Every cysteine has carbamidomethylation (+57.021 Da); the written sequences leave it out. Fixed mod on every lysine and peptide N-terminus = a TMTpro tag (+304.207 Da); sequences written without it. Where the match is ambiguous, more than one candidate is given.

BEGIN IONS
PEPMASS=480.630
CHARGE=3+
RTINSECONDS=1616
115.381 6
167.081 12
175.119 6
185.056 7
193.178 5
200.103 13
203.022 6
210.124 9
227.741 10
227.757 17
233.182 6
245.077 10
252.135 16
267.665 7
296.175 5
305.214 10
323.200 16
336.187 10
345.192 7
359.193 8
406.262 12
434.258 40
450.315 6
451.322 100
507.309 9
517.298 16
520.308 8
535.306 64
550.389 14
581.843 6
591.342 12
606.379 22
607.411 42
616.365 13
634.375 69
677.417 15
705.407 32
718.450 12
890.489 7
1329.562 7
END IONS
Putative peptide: ETVAQGVK (0.99)
Share of listed intensity explained: 71% | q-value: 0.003 | Species: Homo sapiens | Measured neutral mass: 1438.868 Da | Order not shown by the fragments: none
Fragment ions:
ion	m/z
int. AQ	200.103
cleaved tag	305.214
a1	406.262
b1	434.258
y1	451.322
a2	507.309
b2-H2O	517.298
b2	535.306
y2	550.389
a3	606.379
y3	607.411
b3-H2O	616.365
b3	634.375
a4	677.417
b4	705.407
y4-NH3	718.450
b6	890.489

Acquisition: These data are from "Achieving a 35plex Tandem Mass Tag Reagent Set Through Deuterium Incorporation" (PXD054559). The sample originates from Homo sapiens. Conditions of this sample: material: cells. Digest: trypsin. Fragmented by HCD.